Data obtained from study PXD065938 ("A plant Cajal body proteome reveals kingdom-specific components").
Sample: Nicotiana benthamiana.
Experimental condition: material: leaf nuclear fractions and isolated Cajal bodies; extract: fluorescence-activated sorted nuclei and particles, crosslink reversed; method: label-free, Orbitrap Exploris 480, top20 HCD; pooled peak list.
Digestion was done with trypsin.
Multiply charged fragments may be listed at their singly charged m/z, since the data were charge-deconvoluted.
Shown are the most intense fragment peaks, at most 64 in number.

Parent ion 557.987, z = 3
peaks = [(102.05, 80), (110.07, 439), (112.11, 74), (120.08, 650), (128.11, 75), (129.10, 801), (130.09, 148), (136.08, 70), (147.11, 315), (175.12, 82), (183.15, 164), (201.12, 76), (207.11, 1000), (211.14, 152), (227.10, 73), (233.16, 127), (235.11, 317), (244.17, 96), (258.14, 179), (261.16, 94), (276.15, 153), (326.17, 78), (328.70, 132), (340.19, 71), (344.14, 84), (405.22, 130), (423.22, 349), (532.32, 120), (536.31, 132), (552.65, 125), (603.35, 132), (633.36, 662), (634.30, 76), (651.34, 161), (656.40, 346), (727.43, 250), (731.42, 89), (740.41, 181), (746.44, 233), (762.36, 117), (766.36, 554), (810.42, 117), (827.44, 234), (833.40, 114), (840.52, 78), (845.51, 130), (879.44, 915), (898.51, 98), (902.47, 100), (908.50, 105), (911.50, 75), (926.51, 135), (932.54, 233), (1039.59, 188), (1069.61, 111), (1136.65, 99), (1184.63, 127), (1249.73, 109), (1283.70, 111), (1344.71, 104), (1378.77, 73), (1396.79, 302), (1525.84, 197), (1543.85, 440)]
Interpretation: KFLVDHSVLPLFEK 0.60 or KFLVDHSVIPIFEK 0.35
I/L variants: identical fragment masses.
Neutral mass: 1670.939 Da
Labelled peaks (best match): {"147.11": "y1", "276.15": "y2", "423.22": "y3", "536.31": "y4", "633.36": "y5", "746.44": "y6", "845.51": "y7", "932.54": "y8", "1069.61": "y9", "1184.63": "y10", "1283.70": "y11", "1543.85": "y13", "603.35": "b5", "740.41": "b6", "827.44": "b7", "926.51": "b8", "1039.59": "b9", "1136.65": "b10", "1249.73": "b11", "1396.79": "b12", "1525.84": "b13", "129.10": "y1-18", "130.09": "y1-17", "258.14": "y2-18", "810.42": "b7-17", "908.50": "b8-18", "898.51": "a8", "183.15": "int. LP-28", "211.14": "int. LP", "233.16": "int. FL-28", "261.16": "int. FL", "102.05": "immonium E", "110.07": "immonium H", "120.08": "immonium F"}